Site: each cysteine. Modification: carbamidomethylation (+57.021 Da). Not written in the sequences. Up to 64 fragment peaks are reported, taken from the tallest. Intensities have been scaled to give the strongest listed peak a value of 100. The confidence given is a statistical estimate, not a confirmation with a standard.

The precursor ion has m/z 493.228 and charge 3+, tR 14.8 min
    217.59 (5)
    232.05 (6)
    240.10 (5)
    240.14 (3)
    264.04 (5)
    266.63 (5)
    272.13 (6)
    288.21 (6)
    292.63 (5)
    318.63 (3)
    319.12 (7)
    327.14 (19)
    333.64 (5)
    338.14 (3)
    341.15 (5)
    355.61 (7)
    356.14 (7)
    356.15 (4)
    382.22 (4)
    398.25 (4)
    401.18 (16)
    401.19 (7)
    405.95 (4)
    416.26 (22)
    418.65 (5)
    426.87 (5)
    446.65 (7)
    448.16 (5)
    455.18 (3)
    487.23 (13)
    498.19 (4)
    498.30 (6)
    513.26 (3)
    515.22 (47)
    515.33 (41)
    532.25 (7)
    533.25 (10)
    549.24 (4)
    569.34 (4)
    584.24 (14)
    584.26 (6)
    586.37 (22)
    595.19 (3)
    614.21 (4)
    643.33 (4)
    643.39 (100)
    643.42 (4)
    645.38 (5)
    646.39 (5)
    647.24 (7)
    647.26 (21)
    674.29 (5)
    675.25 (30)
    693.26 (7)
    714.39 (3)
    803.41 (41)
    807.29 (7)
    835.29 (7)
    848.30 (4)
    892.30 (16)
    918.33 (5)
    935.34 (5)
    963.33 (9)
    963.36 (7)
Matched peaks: 643.39: y6, 515.22: b4, 515.33: y4, 803.41: y7, 675.25: b5, 416.26: y3, 586.37: y5, 647.26: a5, 401.18: b3, 892.30: b7, 487.23: prec-H2O^3, 963.33: b8, 835.29: b6, 446.65: b7^2, 807.29: a6, 498.30: y4-NH3, 272.13: b2, 935.34: a8, 498.19: b4-NH3, 569.34: y5-NH3
Rank 1: RDENCCGAVQIR (confidence 99%)
Modified residues: only the fixed ones
Calculated monoisotopic mass: 1476.6562 Da
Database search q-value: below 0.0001
Protein match: TonB-dependent receptor (CCNA_03444, A0A0H3CDA5)
Location: 258-269
Species: Caulobacter vibrioides
Precursor neutral mass: 1476.662 Da
Order not shown by the fragments: R1-D2, Q10-R12

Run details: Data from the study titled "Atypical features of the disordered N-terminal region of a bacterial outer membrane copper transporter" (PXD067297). Taxon: Caulobacter vibrioides NA1000. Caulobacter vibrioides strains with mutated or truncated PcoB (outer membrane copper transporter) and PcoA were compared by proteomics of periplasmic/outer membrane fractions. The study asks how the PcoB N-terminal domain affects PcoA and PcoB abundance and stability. Sample conditions: strain: NA1000; medium: PYE. Enzyme: trypsin. Acquired on timsTOF Pro.